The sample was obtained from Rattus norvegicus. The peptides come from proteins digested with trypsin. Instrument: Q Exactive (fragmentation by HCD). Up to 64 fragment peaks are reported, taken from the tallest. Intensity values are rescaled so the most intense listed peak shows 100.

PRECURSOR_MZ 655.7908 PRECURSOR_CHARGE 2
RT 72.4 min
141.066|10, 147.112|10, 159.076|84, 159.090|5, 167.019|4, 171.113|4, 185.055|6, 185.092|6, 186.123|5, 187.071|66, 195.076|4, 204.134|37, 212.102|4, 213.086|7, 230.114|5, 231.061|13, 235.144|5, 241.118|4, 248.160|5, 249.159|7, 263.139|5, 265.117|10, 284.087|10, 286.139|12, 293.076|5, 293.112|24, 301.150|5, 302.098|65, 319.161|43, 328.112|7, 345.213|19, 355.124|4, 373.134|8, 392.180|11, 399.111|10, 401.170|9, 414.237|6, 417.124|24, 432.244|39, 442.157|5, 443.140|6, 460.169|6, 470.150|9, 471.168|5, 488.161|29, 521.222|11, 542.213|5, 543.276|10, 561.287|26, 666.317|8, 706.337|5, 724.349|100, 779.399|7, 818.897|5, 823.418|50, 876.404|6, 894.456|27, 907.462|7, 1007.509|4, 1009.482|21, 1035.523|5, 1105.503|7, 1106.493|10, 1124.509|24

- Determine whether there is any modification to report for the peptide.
  Modifications to report: none.

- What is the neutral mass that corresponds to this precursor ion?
  Using (m/z − 1.00728) × 2, the mass is 1309.567 Da.

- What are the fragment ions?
  724.349 -> y6, 159.076 -> a2, 187.071 -> b2, 302.098 -> b3, 823.418 -> y7, 319.161 -> y3, 432.244 -> y4, 204.134 -> y2, 488.161 -> b5, 894.456 -> y8, 561.287 -> y5, 417.124 -> b4, 293.112 -> int YE, 1124.509 -> y10, 1009.482 -> y9, 231.061 -> int DD, 286.139 -> int DAV, 521.222 -> int YELD, 392.180 -> int VYE, 1106.493 -> y10-H2O, 147.112 -> y1, 284.087 -> b3-H2O, 265.117 -> int YE-CO, 543.276 -> y5-H2O, 399.111 -> b4-H2O, 470.150 -> b5-H2O, 373.134 -> int ADDA, 460.169 -> a5, 414.237 -> y4-H2O, 301.150 -> y3-H2O, 706.337 -> y6-H2O, 186.123 -> y2-H2O, 235.144 -> int VY-CO, 263.139 -> int VY, 171.113 -> int AV

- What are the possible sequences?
  DADDAVYELDGK
Match confidence: confident, 99%

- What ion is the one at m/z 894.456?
  That's y8 at m/z 894.456, in other words the last 8 residues (AVYELDGK), charge 1+.

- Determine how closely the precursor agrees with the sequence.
  From the calculated m/z, 655.7910, an error of -0.3 ppm follows.

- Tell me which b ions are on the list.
  b2, b3, b4 and b5.